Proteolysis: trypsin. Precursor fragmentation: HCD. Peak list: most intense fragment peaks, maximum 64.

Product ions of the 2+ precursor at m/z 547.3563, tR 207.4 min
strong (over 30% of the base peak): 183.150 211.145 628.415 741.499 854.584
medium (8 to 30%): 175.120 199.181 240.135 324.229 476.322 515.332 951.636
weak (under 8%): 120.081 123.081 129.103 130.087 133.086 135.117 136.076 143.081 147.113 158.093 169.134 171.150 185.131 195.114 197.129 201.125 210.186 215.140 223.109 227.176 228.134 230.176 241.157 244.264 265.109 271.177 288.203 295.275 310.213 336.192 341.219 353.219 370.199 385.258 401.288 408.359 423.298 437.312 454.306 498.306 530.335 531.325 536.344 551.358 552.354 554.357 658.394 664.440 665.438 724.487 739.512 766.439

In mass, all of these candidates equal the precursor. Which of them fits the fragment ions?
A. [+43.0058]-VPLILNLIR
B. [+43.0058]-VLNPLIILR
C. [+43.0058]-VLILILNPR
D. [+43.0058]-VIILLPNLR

[+43.0058]-VPLILNLIR (A).

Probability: 0.99
Annotation: b1 = 143.081, y1-NH3 = 158.093, y1 = 175.120, int PL-CO = 183.150, int LI-CO = 199.181, int PL = 211.145, int LI = 227.176, int LN = 228.134, b2 = 240.135, y2-NH3 = 271.177, y2 = 288.203, int PLI = 324.229, int ILN = 341.219, b3 = 353.219, y3 = 401.288, int PLIL = 437.312, int LILN = 454.306, y8++ = 476.322, y4-NH3 = 498.306, y4 = 515.332, int PLILN = 551.358, y5 = 628.415, int PLILNL = 664.440, y6 = 741.499, y7 = 854.584, y8 = 951.636